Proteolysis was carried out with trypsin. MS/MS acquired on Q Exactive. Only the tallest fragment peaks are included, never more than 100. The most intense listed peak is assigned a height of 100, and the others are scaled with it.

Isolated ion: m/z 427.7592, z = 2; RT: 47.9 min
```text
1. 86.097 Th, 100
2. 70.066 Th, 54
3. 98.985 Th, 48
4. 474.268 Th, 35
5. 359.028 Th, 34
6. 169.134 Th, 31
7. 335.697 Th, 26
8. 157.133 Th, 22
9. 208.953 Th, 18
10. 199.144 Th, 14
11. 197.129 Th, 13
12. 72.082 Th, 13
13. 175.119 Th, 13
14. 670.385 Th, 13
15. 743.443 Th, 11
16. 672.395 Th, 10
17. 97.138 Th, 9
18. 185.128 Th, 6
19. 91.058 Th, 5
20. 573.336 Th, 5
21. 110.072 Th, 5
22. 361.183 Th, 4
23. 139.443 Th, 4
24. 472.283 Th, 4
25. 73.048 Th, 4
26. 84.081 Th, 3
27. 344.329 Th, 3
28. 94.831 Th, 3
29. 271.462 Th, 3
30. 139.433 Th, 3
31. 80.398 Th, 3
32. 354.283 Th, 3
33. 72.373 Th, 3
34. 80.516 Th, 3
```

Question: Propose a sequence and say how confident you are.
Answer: ALPVLADR 0.99

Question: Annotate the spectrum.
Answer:
86.097: immonium L/I
70.066: immonium P
474.268: y4
169.134: internal-PV-CO
335.697: y6++
157.133: a2
197.129: internal-PV
72.082: immonium V
175.119: y1
670.385: y6
185.128: b2
573.336: y5
361.183: y3

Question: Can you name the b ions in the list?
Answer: b2.

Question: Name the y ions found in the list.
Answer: y1, y3, y4, y5 and y6.

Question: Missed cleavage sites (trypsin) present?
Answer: None were missed.

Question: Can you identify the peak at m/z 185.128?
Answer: The m/z 185.128 peak is b2, meaning the first 2 residues (AL), charge 1+.